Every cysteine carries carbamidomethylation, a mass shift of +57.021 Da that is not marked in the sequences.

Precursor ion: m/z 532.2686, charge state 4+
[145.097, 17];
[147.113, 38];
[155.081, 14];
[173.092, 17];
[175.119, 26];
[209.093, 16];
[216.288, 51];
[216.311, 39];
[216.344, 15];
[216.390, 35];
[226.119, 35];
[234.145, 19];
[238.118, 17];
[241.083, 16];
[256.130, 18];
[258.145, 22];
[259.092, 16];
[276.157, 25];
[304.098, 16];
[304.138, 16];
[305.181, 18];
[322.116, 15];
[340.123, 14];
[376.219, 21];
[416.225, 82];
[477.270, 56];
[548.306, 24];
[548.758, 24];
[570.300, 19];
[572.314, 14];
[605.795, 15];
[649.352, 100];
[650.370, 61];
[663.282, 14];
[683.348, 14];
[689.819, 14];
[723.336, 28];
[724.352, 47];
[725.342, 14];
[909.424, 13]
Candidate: SSHGSSKPQEAPQGVTATAASK
ID confidence: high
Mods: none
Elemental formula: C87H144N28O34
Mass error: +2.5 ppm
Explained intensity: 31%
Cleavages seen: 9 of 21
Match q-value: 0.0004
Protein's organism: Bos taurus
Precursor neutral mass: 2125.045 Da
Order not fixed by the main ion series: S1-A11, P12-G14
Identified fragments:
- y1, 147.113
- y2, 234.145
- y3, 305.181
- y4, 376.219
- y5, 477.270
- y6, 548.306
- y7, 649.352
- b11(2+), 548.758
- b14(2+), 689.819
- int. GVT, 258.145

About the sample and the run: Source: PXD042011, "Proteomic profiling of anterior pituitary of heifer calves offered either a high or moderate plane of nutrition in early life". The sample was prepared from Bos taurus. Conditions of this sample: material: anterior pituitary; time: 21 weeks of age. Digest: trypsin. Tandem mass spectra were obtained on Q Exactive HF by means of HCD fragmentation.